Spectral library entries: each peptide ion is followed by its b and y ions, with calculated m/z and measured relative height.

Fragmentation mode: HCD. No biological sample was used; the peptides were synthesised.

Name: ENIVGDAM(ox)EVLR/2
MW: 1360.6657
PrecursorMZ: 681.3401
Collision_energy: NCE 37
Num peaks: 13
175.119 15 y1
244.093 100 b2
288.203 6 y2
357.177 20 b3
387.271 7 y3
503.255 2 y9^2
516.314 5 y4
663.349 4 y5
734.387 14 y6
849.413 5 y7
906.435 41 y8
1005.503 18 y9
1118.587 2 y10

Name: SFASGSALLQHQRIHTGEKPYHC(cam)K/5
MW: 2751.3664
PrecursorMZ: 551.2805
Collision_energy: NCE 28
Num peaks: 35
147.113 3 y1
235.108 98 b2
304.136 1 y4^2
306.145 21 b3
307.143 13 y2
352.663 14 y5^2
393.177 3 b4
416.710 4 y6^2
444.202 4 y3
509.261 4 y12^3
551.947 23 y13^3
560.266 5 y9^2
597.634 19 y14^3
607.266 3 y4
614.309 1 b12^2
628.796 3 y10^2
640.320 18 y15^3
640.994 11 b18^3
678.015 43 y16^3
704.318 16 y5
715.709 42 y17^3
716.043 43 b20^3
739.388 37 y18^3
763.388 4 y12^2
768.399 29 y19^3
787.406 100 y20^3
816.417 43 y21^3
817.432 23 b15^2
827.418 3 y13^2
895.947 5 y14^2
959.976 3 y15^2
960.987 2 b18^2
1016.518 2 y16^2
1018.477 2 y8
1119.525 2 y9

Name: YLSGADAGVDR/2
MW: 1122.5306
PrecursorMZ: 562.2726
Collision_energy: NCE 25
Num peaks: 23
175.119 3 y1
277.155 34 b2
290.146 2 y2
352.172 1 y7^2
364.187 6 b3
380.683 1 y8^2
389.214 1 y3
421.208 1 b4
424.199 6 y9^2
446.236 8 y4
480.741 4 y10^2
492.245 2 b5
517.273 10 y5
607.272 1 b6
632.300 13 y6
678.309 1 b7
703.337 5 y7
735.331 1 b8
760.358 17 y8
834.399 1 b9
847.390 100 y9
949.426 1 b10
960.474 4 y10

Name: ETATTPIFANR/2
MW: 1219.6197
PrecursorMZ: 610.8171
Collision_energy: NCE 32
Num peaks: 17
175.119 2 y1
231.098 5 b2
289.162 2 y2
302.135 2 b3
310.679 1 y5^2
359.206 9 y6^2
360.199 5 y3
403.182 1 b4
409.730 3 y7^2
504.230 1 b5
507.267 14 y4
620.352 5 y5
717.404 100 y6
818.452 21 y7
919.500 19 y8
990.537 16 y9
1091.584 1 y10